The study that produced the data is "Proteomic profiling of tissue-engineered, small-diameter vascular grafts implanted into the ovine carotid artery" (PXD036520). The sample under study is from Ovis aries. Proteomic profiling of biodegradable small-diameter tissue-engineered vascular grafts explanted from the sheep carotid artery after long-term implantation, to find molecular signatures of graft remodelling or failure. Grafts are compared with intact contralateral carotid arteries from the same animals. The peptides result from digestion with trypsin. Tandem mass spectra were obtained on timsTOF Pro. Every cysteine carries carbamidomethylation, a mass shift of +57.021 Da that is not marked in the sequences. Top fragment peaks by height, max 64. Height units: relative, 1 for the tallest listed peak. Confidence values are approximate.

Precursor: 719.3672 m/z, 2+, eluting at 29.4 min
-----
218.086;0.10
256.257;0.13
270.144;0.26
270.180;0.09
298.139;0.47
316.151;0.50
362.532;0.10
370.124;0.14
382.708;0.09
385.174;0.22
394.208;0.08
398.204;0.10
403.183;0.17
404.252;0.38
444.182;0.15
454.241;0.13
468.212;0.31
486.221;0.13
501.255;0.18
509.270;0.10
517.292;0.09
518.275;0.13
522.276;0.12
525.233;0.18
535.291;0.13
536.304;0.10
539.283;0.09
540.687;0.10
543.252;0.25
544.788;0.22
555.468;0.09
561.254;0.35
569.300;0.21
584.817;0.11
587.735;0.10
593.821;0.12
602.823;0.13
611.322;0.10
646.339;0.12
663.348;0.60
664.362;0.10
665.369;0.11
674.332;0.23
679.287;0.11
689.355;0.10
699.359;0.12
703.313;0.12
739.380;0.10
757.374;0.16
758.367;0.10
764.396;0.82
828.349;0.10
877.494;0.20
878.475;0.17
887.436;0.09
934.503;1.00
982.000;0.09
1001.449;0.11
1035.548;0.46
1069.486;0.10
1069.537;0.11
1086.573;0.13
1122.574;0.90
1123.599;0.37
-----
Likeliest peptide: DTVSTGLTGAMSVAK
Certainty: probable
Not ruled out: none found
Mods: none
Chemical formula: C59H104N16O23S
Explained intensity: 57%
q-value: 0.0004
Precursor neutral mass: 1436.720 Da
Ion assignments: 298.139 is b3-H2O, 316.151 is b3, 382.708 is y8 2+, 385.174 is b4-H2O, 403.183 is b4, 404.252 is y4, 486.221 is b5-H2O, 509.270 is y11-H2O 2+, 518.275 is y11 2+, 535.291 is y5, 561.254 is b6, 602.823 is y13-NH3 2+, 611.322 is y13 2+, 646.339 is a7, 663.348 is y7, 674.332 is b7, 757.374 is b8-H2O, 764.396 is y8, 877.494 is y9, 934.503 is y10, 1035.548 is y11, 1122.574 is y12